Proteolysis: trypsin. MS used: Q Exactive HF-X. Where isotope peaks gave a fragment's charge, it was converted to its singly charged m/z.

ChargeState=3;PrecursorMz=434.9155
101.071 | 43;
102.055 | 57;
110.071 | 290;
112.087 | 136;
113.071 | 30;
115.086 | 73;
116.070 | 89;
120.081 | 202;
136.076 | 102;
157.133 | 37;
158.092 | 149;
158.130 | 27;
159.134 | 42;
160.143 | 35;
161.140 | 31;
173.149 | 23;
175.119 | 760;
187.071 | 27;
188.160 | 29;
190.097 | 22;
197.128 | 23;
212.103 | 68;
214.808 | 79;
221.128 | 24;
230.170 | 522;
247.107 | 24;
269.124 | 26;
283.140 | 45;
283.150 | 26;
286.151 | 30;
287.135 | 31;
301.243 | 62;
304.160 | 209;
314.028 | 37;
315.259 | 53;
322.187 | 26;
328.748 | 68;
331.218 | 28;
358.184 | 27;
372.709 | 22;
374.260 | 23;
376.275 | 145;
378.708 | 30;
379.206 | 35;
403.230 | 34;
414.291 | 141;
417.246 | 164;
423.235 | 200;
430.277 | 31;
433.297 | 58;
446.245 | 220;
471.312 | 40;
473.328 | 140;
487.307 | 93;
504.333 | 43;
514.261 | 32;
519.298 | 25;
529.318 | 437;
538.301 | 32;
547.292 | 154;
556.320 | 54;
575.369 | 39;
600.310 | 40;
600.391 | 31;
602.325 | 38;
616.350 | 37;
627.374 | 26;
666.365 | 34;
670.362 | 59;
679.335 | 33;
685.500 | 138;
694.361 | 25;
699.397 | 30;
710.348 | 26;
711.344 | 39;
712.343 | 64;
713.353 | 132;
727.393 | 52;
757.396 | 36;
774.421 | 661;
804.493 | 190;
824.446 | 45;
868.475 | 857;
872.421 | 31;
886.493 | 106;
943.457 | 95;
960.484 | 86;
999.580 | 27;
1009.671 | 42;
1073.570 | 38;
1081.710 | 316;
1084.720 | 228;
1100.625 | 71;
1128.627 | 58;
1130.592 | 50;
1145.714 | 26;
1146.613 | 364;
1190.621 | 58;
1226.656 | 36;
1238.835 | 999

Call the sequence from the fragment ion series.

The neutral mass of the precursor (m/z 434.9155, 3+) is 1301.725 Da.

y series | from C-terminus | start H2O + H+ (19.018):
y1 175.119: +156.101 = R
y2 304.160: +129.041 = E
y3 417.246: +113.086 = L/I
y 774.421: +357.175 = residues not identified by this step
y 960.484: +186.063 = a gap consistent with W, or A + D, or E + G
What is left from the last y ion to MH+: 342.25 = L/I with the terminal +229.16

In the b series, reading runs from the N-terminus and begins at a proton (1.007):
b2 414.291: +413.284 = a gap consistent with A + L/I, after taking off the terminal +229.16
b3 529.318: +115.027 = D
b4 616.350: +87.032 = S
b6 886.493: +270.143 = a gap consistent with N + R
b7 999.580: +113.087 = L/I
b8 1128.627: +129.047 = E
From the final b ion to the whole peptide (MH+ minus water): 156.09 = R

Between the cleavages of b 414.291 and y 960.484, by the precursor mass: 71.04 = A

Sequence with mass gaps: [+229.1629]-LADS[gap 270.143]LER. Read L as L or I.

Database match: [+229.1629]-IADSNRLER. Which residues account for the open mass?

NR accounts for the 270.143 gap (calc. 270.144).
Its calculated mass is 1301.725 Da, and the precursor gives 1301.725.

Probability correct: 0.99
What each peak is: {"Imm-E": 102.055, "Imm-R-NH3": 112.087, "y(1)-NH3": 158.092, "y(1)": 175.119, "intact tag": 230.170, "y(2)-H2O": 286.151, "y(2)-NH3": 287.135, "y(2)": 304.160, "a(1)": 315.259, "int(SNR)": 358.184, "y(6)-H2O²⁺": 378.708, "b(2)": 414.291, "y(3)": 417.246, "b(3)": 529.318, "y(4)-NH3": 556.320, "b(4)": 616.350, "y(5)-NH3": 670.362, "y(6)-NH3": 757.396, "y(6)": 774.421, "b(6)-H2O": 868.475, "y(7)-NH3": 872.421, "b(6)": 886.493, "y(8)-NH3": 943.457, "y(8)": 960.484, "b(7)": 999.580, "a(8)": 1100.625, "b(8)": 1128.627}